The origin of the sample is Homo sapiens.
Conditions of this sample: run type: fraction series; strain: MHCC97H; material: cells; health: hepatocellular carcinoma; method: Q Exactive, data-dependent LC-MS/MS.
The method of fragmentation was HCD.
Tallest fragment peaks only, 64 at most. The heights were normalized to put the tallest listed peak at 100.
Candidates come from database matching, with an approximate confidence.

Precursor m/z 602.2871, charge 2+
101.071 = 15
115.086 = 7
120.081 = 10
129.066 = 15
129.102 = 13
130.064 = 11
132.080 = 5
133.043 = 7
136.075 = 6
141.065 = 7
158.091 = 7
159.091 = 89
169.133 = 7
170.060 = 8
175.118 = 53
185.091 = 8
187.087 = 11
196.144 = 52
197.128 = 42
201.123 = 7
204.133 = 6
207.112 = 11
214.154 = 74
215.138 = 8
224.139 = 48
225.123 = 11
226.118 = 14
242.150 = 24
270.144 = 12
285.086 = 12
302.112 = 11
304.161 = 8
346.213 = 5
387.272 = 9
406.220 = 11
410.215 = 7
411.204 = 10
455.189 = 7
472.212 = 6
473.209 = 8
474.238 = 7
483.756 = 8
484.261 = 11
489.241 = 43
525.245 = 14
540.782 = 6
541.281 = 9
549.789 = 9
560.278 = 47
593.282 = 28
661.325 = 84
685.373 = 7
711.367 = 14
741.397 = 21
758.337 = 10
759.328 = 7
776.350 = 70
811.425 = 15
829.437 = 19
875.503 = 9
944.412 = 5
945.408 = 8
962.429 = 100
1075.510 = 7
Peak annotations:
- y1+ +R, 175.118
- y2+ +E, 304.161
- y4+ +GQ, 489.241
- y5+ +A, 560.278
- y6+ +T, 661.325
- y7+ +D, 776.350
- y8+ +W, 962.429
- y9+ +I, 1075.510
- b2+ +QI, 242.150
- y1-NH3+, 158.091
- y4-NH3+, 472.212
- y7-H2O+, 758.337
- y7-NH3+, 759.328
- y8-H2O+, 944.412
- y8-NH3+, 945.408
- y8-NH3++, 473.209
- b2-H2O+, 224.139
- b2-NH3+, 225.123
- b3-H2O+, 410.215
- b3-NH3+, 411.204
- b4-H2O+, 525.245
- a1+, 101.071
- a2+, 214.154
- p-H2O++, 593.282
- int(AG), 129.066
- int(WD), 302.112
- imm. W, 159.091
Best match: QIWDTAGQER (confidence 0.60); or QLWDTAGQER (confidence 0.30)
Mass alone cannot separate the I and L versions.
Neutral mass: 1202.560 Da